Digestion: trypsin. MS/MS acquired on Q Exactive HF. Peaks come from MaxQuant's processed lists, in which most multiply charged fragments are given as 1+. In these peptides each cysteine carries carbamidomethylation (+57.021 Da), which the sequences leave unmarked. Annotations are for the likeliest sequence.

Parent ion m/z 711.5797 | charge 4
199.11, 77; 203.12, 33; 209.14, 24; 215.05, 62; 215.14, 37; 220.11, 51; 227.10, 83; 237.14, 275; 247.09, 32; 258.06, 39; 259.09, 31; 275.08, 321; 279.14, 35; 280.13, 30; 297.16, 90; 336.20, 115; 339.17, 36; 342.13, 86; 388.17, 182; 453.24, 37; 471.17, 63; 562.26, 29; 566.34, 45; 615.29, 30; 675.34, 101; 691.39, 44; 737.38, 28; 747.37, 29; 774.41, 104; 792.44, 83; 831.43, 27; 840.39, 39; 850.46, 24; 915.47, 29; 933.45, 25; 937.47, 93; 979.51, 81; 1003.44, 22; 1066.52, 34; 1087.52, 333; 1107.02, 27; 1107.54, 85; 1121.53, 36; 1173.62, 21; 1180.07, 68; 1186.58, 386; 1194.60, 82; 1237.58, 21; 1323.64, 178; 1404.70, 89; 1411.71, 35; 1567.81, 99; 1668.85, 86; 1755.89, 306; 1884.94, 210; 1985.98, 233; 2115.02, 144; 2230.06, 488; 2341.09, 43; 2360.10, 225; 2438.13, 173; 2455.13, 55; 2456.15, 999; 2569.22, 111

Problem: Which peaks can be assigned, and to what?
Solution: 2456.15 [y21]; 2230.06 [y19]; 275.08 [b2]; 1755.89 [y15]; 1985.98 [y17]; 1884.94 [y16]; 388.17 [b3]; 2438.13 [y21-H2O]; 2115.02 [y18]; 2569.22 [y22]; 1567.81 [y13]; 342.13 [int PED]; 1668.85 [y14]; 792.44 [y6]; 227.10 [int PE]; 199.11 [int PE-CO]; 471.17 [int PEDE]; 2341.09 [y20-H2O]; 258.06 [b2-NH3]; 1411.71 [y11]; 247.09 [a2]; 1107.02 [y19-NH3++]

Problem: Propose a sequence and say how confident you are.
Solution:
1. NCLPEDETESTGVRPNHDQTFQLR 98%

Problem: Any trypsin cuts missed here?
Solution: Zero.